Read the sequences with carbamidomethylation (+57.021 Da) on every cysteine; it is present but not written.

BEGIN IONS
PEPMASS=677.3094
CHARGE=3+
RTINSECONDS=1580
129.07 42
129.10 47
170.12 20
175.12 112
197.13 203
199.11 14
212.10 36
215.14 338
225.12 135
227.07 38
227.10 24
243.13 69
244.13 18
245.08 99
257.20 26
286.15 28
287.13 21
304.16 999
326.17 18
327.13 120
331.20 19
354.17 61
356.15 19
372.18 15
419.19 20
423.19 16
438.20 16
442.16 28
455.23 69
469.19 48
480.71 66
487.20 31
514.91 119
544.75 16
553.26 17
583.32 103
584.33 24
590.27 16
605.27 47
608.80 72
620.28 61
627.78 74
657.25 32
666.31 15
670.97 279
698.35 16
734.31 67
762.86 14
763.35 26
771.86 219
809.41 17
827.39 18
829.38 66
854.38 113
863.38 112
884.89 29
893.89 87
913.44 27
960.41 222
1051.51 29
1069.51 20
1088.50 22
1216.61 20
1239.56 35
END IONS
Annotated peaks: 175.12 = y1+; 304.16 = y2+; 419.19 = y3+; 605.27 = y4+; 734.31 = y5+; 960.41 = y7+; 480.71 = y7++; 1088.50 = y8+; 544.75 = y8++; 1216.61 = y9+; 608.80 = y9++; 666.31 = y10++; 771.86 = y12++; 829.38 = y13++; 553.26 = y13+++; 893.89 = y14++; 243.13 = b2+; 372.18 = b3+; 487.20 = b4+; 1069.51 = b9+; 863.38 = b14++; 286.15 = y2-H2O+; 287.13 = y2-NH3+; 762.86 = y12-H2O++; 763.35 = y12-NH3++; 884.89 = y14-H2O++; 225.12 = b2-H2O+; 354.17 = b3-H2O+; 469.19 = b4-H2O+; 1051.51 = b9-H2O+; 854.38 = b14-H2O++; 215.14 = a2+; 670.97 = prec-H2O+++; 199.11 = internal-PE-CO; 212.10 = internal-PN; 227.07 = internal-ED-H2O; 227.10 = internal-PE; 245.08 = internal-ED; 257.20 = internal-KK; 327.13 = internal-DPN; 356.15 = internal-PEE; 442.16 = internal-DPND; 455.23 = internal-PNDK; 583.32 = internal-PNDKK; 657.25 = internal-PEEWD
Possible identities:
1. EIEDPNDKKPEEWDER picked at isotope +1 | highly likely
Modified residues: none; Chemical formula: C86H129N23O34; Explained intensity: 83%; Taxon: Homo sapiens; Order not shown by the fragments: E1-I2, P5-N6, P10-E11

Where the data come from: The sample was sourced from Homo sapiens. Peptides were produced with trypsin as the protease. The technique used to fragment the peptides was HCD.